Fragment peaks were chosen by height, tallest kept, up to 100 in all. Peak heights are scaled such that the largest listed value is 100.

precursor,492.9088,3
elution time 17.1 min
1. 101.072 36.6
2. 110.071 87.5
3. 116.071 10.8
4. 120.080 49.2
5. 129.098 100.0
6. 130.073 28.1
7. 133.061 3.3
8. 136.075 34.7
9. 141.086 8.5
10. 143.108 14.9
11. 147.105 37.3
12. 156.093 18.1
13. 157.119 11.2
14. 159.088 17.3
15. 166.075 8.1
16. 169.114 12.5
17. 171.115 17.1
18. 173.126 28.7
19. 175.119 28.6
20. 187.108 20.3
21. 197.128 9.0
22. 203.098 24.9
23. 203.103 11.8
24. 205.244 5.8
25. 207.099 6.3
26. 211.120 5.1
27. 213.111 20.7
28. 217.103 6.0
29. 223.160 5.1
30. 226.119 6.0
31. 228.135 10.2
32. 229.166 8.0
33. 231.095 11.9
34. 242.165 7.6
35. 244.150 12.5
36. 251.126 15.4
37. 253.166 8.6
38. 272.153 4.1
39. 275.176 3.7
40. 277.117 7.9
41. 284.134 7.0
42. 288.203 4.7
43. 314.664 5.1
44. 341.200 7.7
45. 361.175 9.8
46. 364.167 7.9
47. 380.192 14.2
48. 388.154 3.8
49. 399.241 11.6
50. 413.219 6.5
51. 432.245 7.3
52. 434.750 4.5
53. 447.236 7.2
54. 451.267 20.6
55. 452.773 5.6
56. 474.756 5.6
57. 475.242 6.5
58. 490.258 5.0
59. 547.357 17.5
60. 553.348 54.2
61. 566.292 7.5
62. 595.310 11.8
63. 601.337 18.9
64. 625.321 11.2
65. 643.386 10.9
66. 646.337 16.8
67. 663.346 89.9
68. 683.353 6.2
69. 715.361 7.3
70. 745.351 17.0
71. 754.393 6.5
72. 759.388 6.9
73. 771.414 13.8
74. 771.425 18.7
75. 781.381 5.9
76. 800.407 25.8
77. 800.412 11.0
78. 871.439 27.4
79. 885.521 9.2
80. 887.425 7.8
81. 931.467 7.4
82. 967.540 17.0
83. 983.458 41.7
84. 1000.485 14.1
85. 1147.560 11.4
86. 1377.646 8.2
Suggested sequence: VTEFEAHPDYIR - 99%
Modifications: none
Elemental formula: C67H97N17O21
Theoretical neutral mass: 1475.7045 Da
Error: +0.1 ppm
Explained intensity: 34%
Bonds covered: 10 of 11
Observed mass: 1475.705 Da
Order not shown by the fragments: T2-E3
Fragment ions: 110.071 [imm(H)] | 120.080 [imm(F)] | 136.075 [imm(Y)] | 173.126 [a2] | 175.119 [y1] | 288.203 [y2] | 451.267 [y3] | 566.292 [y4] | 663.346 [y5] | 800.407 [y6] | 871.439 [y7] | 983.458 [y8-NH3] | 1000.485 [y8] | 1147.560 [y9] | 1377.646 [y11]

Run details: Proteolytic enzyme: trypsin.